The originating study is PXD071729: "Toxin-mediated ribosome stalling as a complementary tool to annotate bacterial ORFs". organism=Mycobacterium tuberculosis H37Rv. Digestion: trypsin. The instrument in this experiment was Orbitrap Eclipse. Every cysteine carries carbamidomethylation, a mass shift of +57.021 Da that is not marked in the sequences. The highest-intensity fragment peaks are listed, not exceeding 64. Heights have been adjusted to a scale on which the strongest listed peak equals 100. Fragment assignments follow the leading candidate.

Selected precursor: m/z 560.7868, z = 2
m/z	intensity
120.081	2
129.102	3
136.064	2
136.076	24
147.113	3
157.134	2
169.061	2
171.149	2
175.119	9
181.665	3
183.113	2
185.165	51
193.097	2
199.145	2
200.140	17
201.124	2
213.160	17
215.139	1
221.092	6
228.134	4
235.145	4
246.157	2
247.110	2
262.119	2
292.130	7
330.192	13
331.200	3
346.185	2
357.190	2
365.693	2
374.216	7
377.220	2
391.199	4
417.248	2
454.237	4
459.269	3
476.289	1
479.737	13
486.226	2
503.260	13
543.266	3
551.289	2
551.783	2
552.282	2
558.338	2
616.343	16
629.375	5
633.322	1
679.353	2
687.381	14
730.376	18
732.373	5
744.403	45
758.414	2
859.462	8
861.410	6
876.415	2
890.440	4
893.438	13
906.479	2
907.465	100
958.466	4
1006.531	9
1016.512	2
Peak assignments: y1 at 175.119; y3 at 417.248; y5 at 633.322; y6 at 730.376; y6(2+) at 365.693; y7 at 893.438; y8 at 1006.531; b2 at 228.134; b3 at 391.199; y7-NH3 at 876.415; a2 at 200.140; precursor-H2O(2+) at 551.783; immonium Y at 136.076; precursor-H2O(2+) isotope at 552.282
Best hit: NIYPTDIER
Conf.: very high, 99%
Modifications: none
Calculated monoisotopic mass: 1119.5560 Da
Mass error: +2.7 ppm
Backbone bonds with an ion: 6 of 8
Source protein: Putative ligase Rv1013 (pks16, O05598)
Residues: 446-454
Species: Mycobacterium tuberculosis
Order taken from the database: T5-D6, I7-E8
Probably co-isolated: IVYGALEQAR (2+, m/z 560.31): b2 at 213.160; y2 at 246.157; y3 at 374.216; y4 at 503.260; y5 at 616.343; y6 at 687.381; y7 at 744.403; y8 at 907.465